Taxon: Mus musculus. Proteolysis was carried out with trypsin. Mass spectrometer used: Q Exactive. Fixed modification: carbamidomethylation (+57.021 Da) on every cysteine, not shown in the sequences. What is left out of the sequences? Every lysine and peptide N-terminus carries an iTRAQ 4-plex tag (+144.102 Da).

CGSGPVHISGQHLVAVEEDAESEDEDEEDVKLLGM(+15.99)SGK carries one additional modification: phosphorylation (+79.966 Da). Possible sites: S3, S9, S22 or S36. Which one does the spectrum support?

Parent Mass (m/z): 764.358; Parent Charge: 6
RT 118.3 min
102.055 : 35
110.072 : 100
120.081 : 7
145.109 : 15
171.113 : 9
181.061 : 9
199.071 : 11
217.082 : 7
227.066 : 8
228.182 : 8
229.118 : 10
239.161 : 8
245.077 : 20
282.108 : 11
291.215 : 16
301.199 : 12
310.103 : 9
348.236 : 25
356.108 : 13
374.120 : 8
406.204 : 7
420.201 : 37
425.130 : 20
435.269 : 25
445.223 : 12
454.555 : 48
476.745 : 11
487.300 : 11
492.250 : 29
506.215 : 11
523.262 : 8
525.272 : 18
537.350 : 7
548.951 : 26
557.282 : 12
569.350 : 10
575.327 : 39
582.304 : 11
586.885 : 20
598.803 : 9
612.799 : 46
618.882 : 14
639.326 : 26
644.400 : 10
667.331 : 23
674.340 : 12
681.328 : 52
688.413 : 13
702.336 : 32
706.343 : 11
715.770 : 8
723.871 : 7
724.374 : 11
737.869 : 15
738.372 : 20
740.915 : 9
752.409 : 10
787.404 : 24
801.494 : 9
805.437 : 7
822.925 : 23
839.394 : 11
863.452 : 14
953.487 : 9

The modified residue is S22: CGSGPVHISGQHLVAVEEDAES(+79.97)EDEDEEDVKLLGM(+15.99)SGK. b12 3+ at 454.555, b11 2+ at 612.799 and b12 2+ at 681.328: consistent with S22, not with S9. y3 at 435.269, y9 2+ at 618.882 and y5 at 639.326 can be matched with the modification on S22, but not with it on S36. Agreement with b12 3+ at 454.555, b11 2+ at 612.799 and b12 2+ at 681.328 is found for S22 but not for S3.

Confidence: 99%
What each peak is: imm(H) (110.07), b12 2+ (681.33), b12 3+ (454.56), b11 2+ (612.80), y5-CH4SO (575.33), b7 2+ (420.20), imm(E) (102.06), b6 (702.34), b13 3+ (492.25), b15 3+ (548.95), y5 (639.33), y3 (435.27), y2 (348.24), b14 2+ (787.40), b15 2+ (822.93), y9-CH4SO 2+ (586.89), int ED (245.08), b13 2+ 13C (738.37), b14 3+ (525.27), y1 (291.22), intact tag (145.11), b13 2+ (737.87), b16-H2O 2+ (863.45), y9 2+ (618.88), y6-CH4SO (688.41), int EED-H2O (356.11), a6 (674.34), y4 (582.30), b8 2+ (476.75), b4 (506.22), b19 3+ (706.34), int DVK (487.30), b7 (839.39), int VE (229.12), y6 (752.41), y8 2+ (569.35), y11 2+ (740.92), int VA (171.11), y7-CH4SO (801.49), int ED-H2O (227.07), int EED (374.12), int ED-CO (217.08), y12 2+ (805.44), y8-CH4SO 2+ (537.35)